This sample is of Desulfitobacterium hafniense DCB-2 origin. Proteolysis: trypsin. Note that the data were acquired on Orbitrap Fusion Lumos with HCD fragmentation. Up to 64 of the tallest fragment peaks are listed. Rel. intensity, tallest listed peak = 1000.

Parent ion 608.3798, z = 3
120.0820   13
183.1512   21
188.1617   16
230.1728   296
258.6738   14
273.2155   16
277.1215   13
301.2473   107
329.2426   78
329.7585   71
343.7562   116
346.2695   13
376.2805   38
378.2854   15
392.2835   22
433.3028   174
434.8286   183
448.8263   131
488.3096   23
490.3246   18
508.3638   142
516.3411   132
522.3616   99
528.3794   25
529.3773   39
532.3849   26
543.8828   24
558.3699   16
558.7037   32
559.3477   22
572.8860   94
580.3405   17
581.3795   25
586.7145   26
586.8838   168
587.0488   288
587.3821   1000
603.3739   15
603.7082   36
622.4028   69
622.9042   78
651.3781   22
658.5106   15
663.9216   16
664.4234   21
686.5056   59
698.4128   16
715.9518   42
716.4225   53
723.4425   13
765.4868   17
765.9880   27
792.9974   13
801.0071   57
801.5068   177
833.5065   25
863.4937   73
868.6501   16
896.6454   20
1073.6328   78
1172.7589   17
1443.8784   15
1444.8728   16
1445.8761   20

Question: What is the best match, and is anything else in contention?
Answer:
  (tmt)-VK(tmt)PIFEAM(ox)GK(tmt) [near certain]

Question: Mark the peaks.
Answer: y4-CH4SO+ 587.3821, tag ion 230.1728, precursor-CH4SO+++ 587.0488, y2+ 433.3028, b6++ 586.8838, y3-CH4SO+ 516.3411, b4++ 448.8263, b2++ 343.7562, a1+ 301.2473, b5++ 522.3616, b1+ 329.2426, b7++ iso1 622.9042, y8-CH4SO+ 1073.6328, y6-CH4SO+ 863.4937, b7++ 622.4028, b2+ 686.5056, y5-CH4SO+ 716.4225, y1+ 376.2805, b3++ 392.2835, y4+ 651.3781, b4+ 896.6454, y3+ 580.3405, b6+ 1172.7589, a4+ 868.6501, a2+ 658.5106, Imm-F 120.0820